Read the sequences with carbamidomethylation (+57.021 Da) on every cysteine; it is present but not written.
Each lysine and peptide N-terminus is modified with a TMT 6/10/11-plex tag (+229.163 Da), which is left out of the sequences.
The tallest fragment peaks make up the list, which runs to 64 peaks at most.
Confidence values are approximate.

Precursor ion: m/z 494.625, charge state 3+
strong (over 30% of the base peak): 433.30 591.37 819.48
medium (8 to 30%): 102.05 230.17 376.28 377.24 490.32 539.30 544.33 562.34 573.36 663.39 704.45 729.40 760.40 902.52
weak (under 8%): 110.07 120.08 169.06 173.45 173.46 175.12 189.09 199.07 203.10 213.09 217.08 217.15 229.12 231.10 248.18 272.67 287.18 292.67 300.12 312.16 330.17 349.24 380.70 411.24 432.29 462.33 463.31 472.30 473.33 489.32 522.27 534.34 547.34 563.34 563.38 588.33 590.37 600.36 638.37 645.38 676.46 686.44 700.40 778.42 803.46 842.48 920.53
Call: FLTLDTEGK (almost certain)
Mods: only the fixed ones
Formula: C62[13C]8H114N12[15N]2O20
Theoretical neutral mass: 1480.8543 Da
Explained intensity: 81%
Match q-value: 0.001
Precursor neutral mass: 1480.853 Da
Matched peaks: {"102.05": "Imm-E", "120.08": "Imm-F", "189.09": "internal DT-CO", "199.07": "internal DT-H2O", "203.10": "internal TE-CO", "213.09": "internal TE-H2O", "217.08": "internal DT", "217.15": "y2++", "229.12": "internal LD", "230.17": "tag ion", "231.10": "internal TE", "272.67": "y3-H2O++", "312.16": "internal TLD-H2O", "330.17": "internal TLD", "349.24": "a1", "376.28": "y1", "377.24": "b1", "380.70": "y5-H2O++", "433.30": "y2", "462.33": "a2", "490.32": "b2", "544.33": "y3-H2O", "562.34": "y3", "563.38": "a3", "573.36": "b3-H2O", "591.37": "b3", "645.38": "y4-H2O", "663.39": "y4", "676.46": "a4", "686.44": "b4-H2O", "704.45": "b4", "760.40": "y5-H2O", "778.42": "y5", "819.48": "b5", "902.52": "b6-H2O", "920.53": "b6"}

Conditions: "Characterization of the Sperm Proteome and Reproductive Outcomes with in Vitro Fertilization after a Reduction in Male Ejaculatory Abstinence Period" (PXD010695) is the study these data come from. Sample: Homo sapiens. Sample conditions: material: sperm from semen; clinical group: normal. The digestion used trypsin. For these measurements the instrument was Orbitrap Fusion and fragmentation was done by HCD.